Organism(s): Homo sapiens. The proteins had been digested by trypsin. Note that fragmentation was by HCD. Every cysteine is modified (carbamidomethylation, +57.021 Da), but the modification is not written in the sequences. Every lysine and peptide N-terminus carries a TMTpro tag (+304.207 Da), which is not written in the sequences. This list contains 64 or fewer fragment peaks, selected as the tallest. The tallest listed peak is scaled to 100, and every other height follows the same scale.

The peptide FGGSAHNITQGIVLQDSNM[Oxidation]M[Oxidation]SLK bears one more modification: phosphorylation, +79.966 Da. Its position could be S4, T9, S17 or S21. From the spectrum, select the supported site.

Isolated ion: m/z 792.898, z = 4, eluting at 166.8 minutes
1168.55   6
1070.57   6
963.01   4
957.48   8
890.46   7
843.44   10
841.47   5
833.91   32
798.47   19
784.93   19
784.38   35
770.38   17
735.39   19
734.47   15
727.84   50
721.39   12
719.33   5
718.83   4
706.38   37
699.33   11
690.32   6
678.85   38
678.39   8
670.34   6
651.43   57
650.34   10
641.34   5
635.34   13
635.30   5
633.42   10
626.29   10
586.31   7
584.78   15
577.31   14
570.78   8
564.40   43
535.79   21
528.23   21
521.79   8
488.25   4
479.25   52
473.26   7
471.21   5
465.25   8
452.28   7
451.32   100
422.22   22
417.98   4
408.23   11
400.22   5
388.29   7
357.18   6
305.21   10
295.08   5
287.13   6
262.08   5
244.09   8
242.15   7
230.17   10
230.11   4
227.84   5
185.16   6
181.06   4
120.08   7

The site is S4, and the peptide is written FGGS[Phospho]AHNITQGIVLQDSNM[Oxidation]M[Oxidation]SLK. Localization to S4 is in line with b7^2+ at 528.23, b8^2+ at 584.78 and b8 at 1168.55; localization to T9 is not. Checked against b11^2+ at 727.84, b12^2+ at 784.38 and b13^2+ at 833.91: S4 fits, no fit for S17. Placement on S4 fits y3 at 651.43, b11^2+ at 727.84 and b12^2+ at 784.38; placement on S21 does not.

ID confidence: almost certain, 99%
Ion assignments:
mz,ion
451.32,y1
564.40,y2
651.43,y3
798.47,y4
473.26,y5^2+
452.28,b1
471.21,b6^2+
528.23,b7^2+
1168.55,b8
584.78,b8^2+
635.30,b9^2+
699.33,b10^2+
727.84,b11^2+
784.38,b12^2+
833.91,b13^2+
890.46,b14^2+
633.42,y3-H2O
734.47,y4-CH4SO
635.34,b4-H3PO4
706.38,b5-H3PO4
843.44,b6-H3PO4
422.22,b6-H3PO4^2+
957.48,b7-H3PO4
479.25,b7-H3PO4^2+
1070.57,b8-H3PO4
535.79,b8-H3PO4^2+
586.31,b9-H3PO4^2+
626.29,b9-H2O^2+
650.34,b10-H3PO4^2+
690.32,b10-H2O^2+
678.85,b11-H3PO4^2+
718.83,b11-H2O^2+
719.33,b11-NH3^2+
735.39,b12-H3PO4^2+
784.93,b13-H3PO4^2+
841.47,b14-H3PO4^2+
963.01,b16-H3PO4^2+
230.11,internal TQ
242.15,internal LQ
244.09,internal QD
262.08,internal NM[Oxidation]
287.13,internal TQG
295.08,internal M[Oxidation]M[Oxidation]
357.18,internal LQD
400.22,internal ITQG
120.08,Imm-F
305.21,intact tag